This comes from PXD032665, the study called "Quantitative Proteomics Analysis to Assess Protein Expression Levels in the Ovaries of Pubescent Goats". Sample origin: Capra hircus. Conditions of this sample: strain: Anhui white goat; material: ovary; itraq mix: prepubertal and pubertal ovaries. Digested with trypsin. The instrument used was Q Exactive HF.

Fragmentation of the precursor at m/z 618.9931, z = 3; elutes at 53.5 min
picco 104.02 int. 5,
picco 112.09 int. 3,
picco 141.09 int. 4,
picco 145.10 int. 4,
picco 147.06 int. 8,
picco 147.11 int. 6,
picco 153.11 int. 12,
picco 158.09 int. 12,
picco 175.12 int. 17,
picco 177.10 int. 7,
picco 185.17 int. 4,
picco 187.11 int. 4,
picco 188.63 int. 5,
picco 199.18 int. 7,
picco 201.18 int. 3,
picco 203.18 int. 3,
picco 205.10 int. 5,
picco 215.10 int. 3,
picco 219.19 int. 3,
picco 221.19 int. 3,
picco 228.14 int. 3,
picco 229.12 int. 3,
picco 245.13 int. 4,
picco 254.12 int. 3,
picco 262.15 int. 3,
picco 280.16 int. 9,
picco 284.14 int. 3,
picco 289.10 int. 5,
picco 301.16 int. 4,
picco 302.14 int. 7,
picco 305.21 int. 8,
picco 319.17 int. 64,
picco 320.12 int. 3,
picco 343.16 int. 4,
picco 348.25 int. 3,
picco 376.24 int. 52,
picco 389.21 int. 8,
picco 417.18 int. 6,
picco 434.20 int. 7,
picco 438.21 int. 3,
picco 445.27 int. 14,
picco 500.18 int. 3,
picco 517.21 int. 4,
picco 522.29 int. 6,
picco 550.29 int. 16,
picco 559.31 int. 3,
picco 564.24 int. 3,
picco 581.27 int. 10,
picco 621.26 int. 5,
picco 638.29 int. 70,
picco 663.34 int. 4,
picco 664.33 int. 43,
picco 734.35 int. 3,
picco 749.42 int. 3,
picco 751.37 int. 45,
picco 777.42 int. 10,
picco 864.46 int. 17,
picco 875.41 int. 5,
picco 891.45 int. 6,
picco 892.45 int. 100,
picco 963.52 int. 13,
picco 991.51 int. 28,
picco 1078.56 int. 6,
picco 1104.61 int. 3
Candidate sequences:
* [+304.2054]-AC[+71.0371]NLDVILGFDGSR [90%]
Elemental formula: C73[13C]7H131N22[15N]O25S | Theoretical neutral mass: 1853.9612 Da | Mass error: -2.0 ppm | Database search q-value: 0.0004 | Precursor neutral mass: 1853.957 Da | Stretches of unproven order: none
Peak assignments:
picco 104.02 int. 5 n/a,
picco 112.09 int. 3 immonium R-NH3,
picco 141.09 int. 4 n/a,
picco 145.10 int. 4 n/a,
picco 147.06 int. 8 n/a,
picco 147.11 int. 6 n/a,
picco 153.11 int. 12 n/a,
picco 158.09 int. 12 y1-NH3,
picco 175.12 int. 17 y1,
picco 177.10 int. 7 internal GF-CO,
picco 185.17 int. 4 n/a,
picco 187.11 int. 4 internal DV-CO,
picco 188.63 int. 5 n/a,
picco 199.18 int. 7 n/a,
picco 201.18 int. 3 n/a,
picco 203.18 int. 3 n/a,
picco 205.10 int. 5 internal GF,
picco 215.10 int. 3 internal DV,
picco 219.19 int. 3 n/a,
picco 221.19 int. 3 n/a,
picco 228.14 int. 3 internal NL,
picco 229.12 int. 3 internal LD,
picco 245.13 int. 4 y2-NH3,
picco 254.12 int. 3 n/a,
picco 262.15 int. 3 y2,
picco 280.16 int. 9 n/a,
picco 284.14 int. 3 n/a,
picco 289.10 int. 5 internal C[+71.0371]N,
picco 301.16 int. 4 y3-H2O,
picco 302.14 int. 7 y3-NH3,
picco 305.21 int. 8 n/a,
picco 319.17 int. 64 y3,
picco 320.12 int. 3 internal GFD,
picco 343.16 int. 4 internal NLD,
picco 348.25 int. 3 a1,
picco 376.24 int. 52 b1,
picco 389.21 int. 8 n/a,
picco 417.18 int. 6 y4-NH3,
picco 434.20 int. 7 y4,
picco 438.21 int. 3 n/a,
picco 445.27 int. 14 n/a,
picco 500.18 int. 3 n/a,
picco 517.21 int. 4 internal C[+71.0371]NLD,
picco 522.29 int. 6 a2,
picco 550.29 int. 16 b2,
picco 559.31 int. 3 n/a,
picco 564.24 int. 3 y5-NH3,
picco 581.27 int. 10 y5,
picco 621.26 int. 5 y6-NH3,
picco 638.29 int. 70 y6,
picco 663.34 int. 4 n/a,
picco 664.33 int. 43 b3,
picco 734.35 int. 3 y7-NH3,
picco 749.42 int. 3 n/a,
picco 751.37 int. 45 y7,
picco 777.42 int. 10 b4,
picco 864.46 int. 17 y8,
picco 875.41 int. 5 b5-NH3,
picco 891.45 int. 6 n/a,
picco 892.45 int. 100 b5,
picco 963.52 int. 13 y9,
picco 991.51 int. 28 b6,
picco 1078.56 int. 6 y10,
picco 1104.61 int. 3 b7